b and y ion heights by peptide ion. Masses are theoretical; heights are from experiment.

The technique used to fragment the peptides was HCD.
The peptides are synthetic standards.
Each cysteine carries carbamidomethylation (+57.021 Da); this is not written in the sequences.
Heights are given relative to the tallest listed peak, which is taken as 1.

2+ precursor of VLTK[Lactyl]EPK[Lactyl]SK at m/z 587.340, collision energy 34
  {"mz": 531.31, "int": 1.00} "y4"
  {"mz": 961.52, "int": 0.63} "y7"
  {"mz": 213.16, "int": 0.31} "b2"
  {"mz": 147.11, "int": 0.30} "y1"
  {"mz": 660.36, "int": 0.30} "y5"
  {"mz": 860.47, "int": 0.24} "y6"
  {"mz": 481.26, "int": 0.16} "y7++"
  {"mz": 314.21, "int": 0.15} "b3"
  {"mz": 234.14, "int": 0.11} "y2"
  {"mz": 1074.60, "int": 0.07} "y8"
  {"mz": 434.26, "int": 0.06} "y3"
  {"mz": 430.74, "int": 0.06} "y6++"
  {"mz": 537.81, "int": 0.05} "y8++"

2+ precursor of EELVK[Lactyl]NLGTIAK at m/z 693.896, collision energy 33
  {"mz": 916.55, "int": 1.00} "y8"
  {"mz": 259.09, "int": 0.66} "b2"
  {"mz": 716.43, "int": 0.62} "y7"
  {"mz": 1015.61, "int": 0.46} "y9"
  {"mz": 489.30, "int": 0.31} "y5"
  {"mz": 372.18, "int": 0.25} "b3"
  {"mz": 602.39, "int": 0.22} "y6"
  {"mz": 218.15, "int": 0.21} "y2"
  {"mz": 1128.70, "int": 0.18} "y10"
  {"mz": 147.11, "int": 0.11} "y1"
  {"mz": 331.23, "int": 0.09} "y3"
  {"mz": 432.28, "int": 0.08} "y4"
  {"mz": 458.78, "int": 0.07} "y8++"
  {"mz": 508.31, "int": 0.06} "y9++"
  {"mz": 471.24, "int": 0.03} "b4"
  {"mz": 564.85, "int": 0.02} "y10++"
  {"mz": 671.36, "int": 0.01} "b5"
  {"mz": 1257.74, "int": 0.01} "y11"
  {"mz": 785.40, "int": 0.01} "b6"
  {"mz": 585.32, "int": 0.01} "b10++"

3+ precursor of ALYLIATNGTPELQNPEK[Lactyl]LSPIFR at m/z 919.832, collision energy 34
  {"mz": 1158.65, "int": 1.00} "y9"
  {"mz": 348.19, "int": 0.56} "b3"
  {"mz": 619.36, "int": 0.51} "y5"
  {"mz": 732.44, "int": 0.37} "y6"
  {"mz": 532.32, "int": 0.36} "y4"
  {"mz": 461.28, "int": 0.34} "b4"
  {"mz": 1272.69, "int": 0.32} "y10"
  {"mz": 932.56, "int": 0.30} "y7"
  {"mz": 579.83, "int": 0.17} "y9++"
  {"mz": 185.13, "int": 0.13} "b2"
  {"mz": 1061.60, "int": 0.12} "y8"
  {"mz": 175.12, "int": 0.12} "y1"
  {"mz": 1739.93, "int": 0.11} "y14"
  {"mz": 1400.75, "int": 0.11} "y11"
  {"mz": 574.36, "int": 0.09} "b5"
  {"mz": 322.19, "int": 0.07} "y2"
  {"mz": 1513.84, "int": 0.05} "y12"
  {"mz": 645.40, "int": 0.05} "b6"
  {"mz": 870.47, "int": 0.04} "y14++"
  {"mz": 917.51, "int": 0.02} "b9"
  {"mz": 746.44, "int": 0.02} "b7"
  {"mz": 531.30, "int": 0.01} "y8++"
  {"mz": 435.27, "int": 0.01} "y3"
  {"mz": 1642.88, "int": 0.01} "y13"
  {"mz": 1244.65, "int": 0.01} "b12"
  {"mz": 466.78, "int": 0.01} "y7++"
  {"mz": 636.85, "int": 0.01} "y10++"
  {"mz": 860.49, "int": 0.01} "b8"
  {"mz": 1898.00, "int": 0.01} "y16"

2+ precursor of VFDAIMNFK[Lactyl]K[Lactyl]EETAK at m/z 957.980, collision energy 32
  {"mz": 362.17, "int": 1.00} "b3"
  {"mz": 433.21, "int": 0.82} "b4"
  {"mz": 1369.67, "int": 0.62} "y10"
  {"mz": 1238.63, "int": 0.57} "y9"
  {"mz": 777.40, "int": 0.46} "y12++"
  {"mz": 777.40, "int": 0.46} "y6"
  {"mz": 1124.58, "int": 0.29} "y8"
  {"mz": 577.28, "int": 0.29} "y5"
  {"mz": 247.14, "int": 0.28} "b2"
  {"mz": 977.51, "int": 0.27} "y7"
  {"mz": 448.24, "int": 0.26} "y4"
  {"mz": 319.20, "int": 0.25} "y3"
  {"mz": 1482.75, "int": 0.17} "y11"
  {"mz": 546.29, "int": 0.15} "b5"
  {"mz": 147.11, "int": 0.14} "y1"
  {"mz": 218.15, "int": 0.09} "y2"
  {"mz": 1553.79, "int": 0.07} "y12"
  {"mz": 677.33, "int": 0.06} "b6"
  {"mz": 685.34, "int": 0.05} "y10++"
  {"mz": 791.38, "int": 0.05} "b7"
  {"mz": 1338.68, "int": 0.02} "b10"
  {"mz": 938.44, "int": 0.01} "b8"
  {"mz": 1668.81, "int": 0.01} "y13"
  {"mz": 619.82, "int": 0.01} "y9++"
  {"mz": 1467.72, "int": 0.01} "b11"

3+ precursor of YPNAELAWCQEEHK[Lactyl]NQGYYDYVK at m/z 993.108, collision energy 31
  {"mz": 850.40, "int": 1.00} "y6"
  {"mz": 688.33, "int": 0.14} "b6"
  {"mz": 147.11, "int": 0.12} "y1"
  {"mz": 409.24, "int": 0.07} "y3"
  {"mz": 759.37, "int": 0.06} "b7"
  {"mz": 1105.48, "int": 0.06} "b9"
  {"mz": 261.12, "int": 0.06} "b2"
  {"mz": 575.25, "int": 0.05} "b5"
  {"mz": 1486.70, "int": 0.04} "y11"
  {"mz": 524.27, "int": 0.04} "y4"
  {"mz": 246.18, "int": 0.04} "y2"
  {"mz": 907.42, "int": 0.04} "y7"
  {"mz": 687.33, "int": 0.04} "y5"
  {"mz": 1227.53, "int": 0.03} "b19++"
  {"mz": 1035.95, "int": 0.03} "b16++"
  {"mz": 971.92, "int": 0.02} "b15++"
  {"mz": 446.20, "int": 0.02} "b4"
  {"mz": 1349.64, "int": 0.02} "y10"
  {"mz": 1149.52, "int": 0.01} "y9"
  {"mz": 518.24, "int": 0.01} "y8++"

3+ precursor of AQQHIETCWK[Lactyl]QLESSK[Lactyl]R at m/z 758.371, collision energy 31
  {"mz": 678.34, "int": 1.00} "y5"
  {"mz": 919.48, "int": 0.96} "y7"
  {"mz": 791.43, "int": 0.86} "y6"
  {"mz": 549.30, "int": 0.72} "y4"
  {"mz": 175.12, "int": 0.33} "y1"
  {"mz": 578.30, "int": 0.25} "b5"
  {"mz": 462.27, "int": 0.22} "y3"
  {"mz": 707.35, "int": 0.22} "b6"
  {"mz": 1119.60, "int": 0.21} "y8"
  {"mz": 808.39, "int": 0.14} "b7"
  {"mz": 465.22, "int": 0.12} "b4"
  {"mz": 375.24, "int": 0.08} "y2"
  {"mz": 560.30, "int": 0.08} "y8++"
  {"mz": 200.10, "int": 0.08} "b2"
  {"mz": 328.16, "int": 0.06} "b3"
  {"mz": 1305.68, "int": 0.04} "y9"
  {"mz": 653.34, "int": 0.03} "y9++"
  {"mz": 396.22, "int": 0.02} "y6++"
  {"mz": 460.25, "int": 0.01} "y7++"
  {"mz": 677.81, "int": 0.01} "b10++"
  {"mz": 968.43, "int": 0.01} "b8"
  {"mz": 1050.00, "int": 0.01} "b16++"
  {"mz": 862.91, "int": 0.01} "b13++"
  {"mz": 404.70, "int": 0.01} "b7++"
  {"mz": 783.88, "int": 0.01} "y11++"
  {"mz": 949.94, "int": 0.01} "b15++"

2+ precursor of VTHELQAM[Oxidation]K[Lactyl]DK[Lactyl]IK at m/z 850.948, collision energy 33
  {"mz": 750.89, "int": 1.00} "y11++"
  {"mz": 338.18, "int": 1.00} "b3"
  {"mz": 467.22, "int": 1.00} "b4"
  {"mz": 1234.67, "int": 0.84} "y9"
  {"mz": 460.31, "int": 0.69} "y3"
  {"mz": 993.53, "int": 0.57} "y7"
  {"mz": 580.31, "int": 0.55} "b5"
  {"mz": 147.11, "int": 0.50} "y1"
  {"mz": 1363.71, "int": 0.45} "y10"
  {"mz": 1241.58, "int": 0.42} "b10"
  {"mz": 801.41, "int": 0.36} "y12++"
  {"mz": 575.34, "int": 0.35} "y4"
  {"mz": 775.46, "int": 0.32} "y5"
  {"mz": 708.37, "int": 0.31} "b6"
  {"mz": 260.20, "int": 0.31} "y2"
  {"mz": 1121.59, "int": 0.27} "y8"
  {"mz": 779.40, "int": 0.18} "b7"
  {"mz": 201.12, "int": 0.18} "b2"
  {"mz": 922.49, "int": 0.14} "y6"
  {"mz": 721.35, "int": 0.13} "b11++"
  {"mz": 1441.70, "int": 0.13} "b11"

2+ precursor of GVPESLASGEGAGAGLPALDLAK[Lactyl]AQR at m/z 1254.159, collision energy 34
  {"mz": 1154.65, "int": 1.00} "y10"
  {"mz": 758.45, "int": 0.52} "y6"
  {"mz": 1324.76, "int": 0.41} "y12"
  {"mz": 1452.82, "int": 0.41} "y14"
  {"mz": 1580.88, "int": 0.34} "y16"
  {"mz": 175.12, "int": 0.30} "y1"
  {"mz": 1853.97, "int": 0.17} "y19"
  {"mz": 374.21, "int": 0.14} "y3"
  {"mz": 645.37, "int": 0.13} "y5"
  {"mz": 873.48, "int": 0.13} "y7"
  {"mz": 1523.85, "int": 0.11} "y15"
  {"mz": 1395.80, "int": 0.11} "y13"
  {"mz": 574.33, "int": 0.11} "y4"
  {"mz": 1766.94, "int": 0.10} "y18"
  {"mz": 1925.01, "int": 0.10} "y20"
  {"mz": 1709.92, "int": 0.08} "y17"
  {"mz": 1267.74, "int": 0.07} "y11"
  {"mz": 986.56, "int": 0.07} "y8"
  {"mz": 303.18, "int": 0.06} "y2"

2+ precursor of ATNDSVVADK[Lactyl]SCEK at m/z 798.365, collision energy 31
  {"mz": 173.09, "int": 1.00} "b2"
  {"mz": 402.16, "int": 0.93} "b4"
  {"mz": 489.19, "int": 0.58} "b5"
  {"mz": 147.11, "int": 0.28} "y1"
  {"mz": 588.26, "int": 0.26} "b6"
  {"mz": 287.14, "int": 0.20} "b3"
  {"mz": 276.16, "int": 0.17} "y2"
  {"mz": 687.33, "int": 0.14} "b7"
  {"mz": 537.26, "int": 0.09} "b10++"
  {"mz": 723.33, "int": 0.07} "y5"
  {"mz": 758.37, "int": 0.05} "b8"
  {"mz": 873.39, "int": 0.04} "b9"
  {"mz": 523.22, "int": 0.03} "y4"
  {"mz": 1008.47, "int": 0.02} "y8"
  {"mz": 1073.51, "int": 0.02} "b10"
  {"mz": 1160.54, "int": 0.01} "b11"
  {"mz": 436.19, "int": 0.01} "y3"
  {"mz": 504.74, "int": 0.01} "y8++"